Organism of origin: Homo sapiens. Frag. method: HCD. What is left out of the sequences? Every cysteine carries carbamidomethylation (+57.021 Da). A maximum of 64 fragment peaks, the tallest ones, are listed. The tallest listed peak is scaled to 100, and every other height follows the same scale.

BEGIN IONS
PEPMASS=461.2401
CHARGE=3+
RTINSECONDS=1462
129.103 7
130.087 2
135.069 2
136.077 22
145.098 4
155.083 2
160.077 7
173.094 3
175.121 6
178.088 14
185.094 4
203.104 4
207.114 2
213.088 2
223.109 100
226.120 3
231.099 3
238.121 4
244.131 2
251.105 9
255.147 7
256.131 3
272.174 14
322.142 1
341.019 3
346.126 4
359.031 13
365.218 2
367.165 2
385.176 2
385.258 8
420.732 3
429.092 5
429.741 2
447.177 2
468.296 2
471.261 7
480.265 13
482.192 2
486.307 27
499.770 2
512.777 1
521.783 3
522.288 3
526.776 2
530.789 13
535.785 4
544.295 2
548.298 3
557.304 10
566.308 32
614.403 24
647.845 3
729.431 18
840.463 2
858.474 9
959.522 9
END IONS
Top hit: SYATTEN[Deamidated]KTLPR
Match probability: 0.99
Modifications: deamidation on N7
Calculated mass: 1380.6885 Da
Matched intensity: 82%
Source protein: BAR/IMD domain-containing adapter protein 2 (BAIAP2, Q9UQB8)
Taxon: Homo sapiens
Annotation: 136.077 (Y immonium) | 145.098 (internal AT-CO) | 155.083 (internal AT-H2O) | 173.094 (internal AT) | 175.121 (y1) | 185.094 (internal TT-H2O) | 203.104 (internal TT) | 213.088 (internal TE-H2O) | 223.109 (a2) | 231.099 (internal TE) | 244.131 (internal N[Deamidated]K) | 251.105 (b2) | 255.147 (y2-NH3) | 272.174 (y2) | 322.142 (b3) | 346.126 (internal TEN[Deamidated]) | 365.218 (y6²⁺) | 385.258 (y3) | 420.732 (y7-H2O²⁺) | 429.741 (y7²⁺) | 447.177 (internal TTEN[Deamidated]) | 468.296 (y4-H2O) | 471.261 (y8-H2O²⁺) | 480.265 (y8²⁺) | 486.307 (y4) | 521.783 (y9-H2O²⁺) | 522.288 (y9-H2O²⁺ M+1) | 530.789 (y9²⁺) | 557.304 (y10-H2O²⁺) | 566.308 (y10²⁺) | 614.403 (y5) | 647.845 (y11²⁺) | 729.431 (y6) | 840.463 (y7-H2O) | 858.474 (y7) | 959.522 (y8)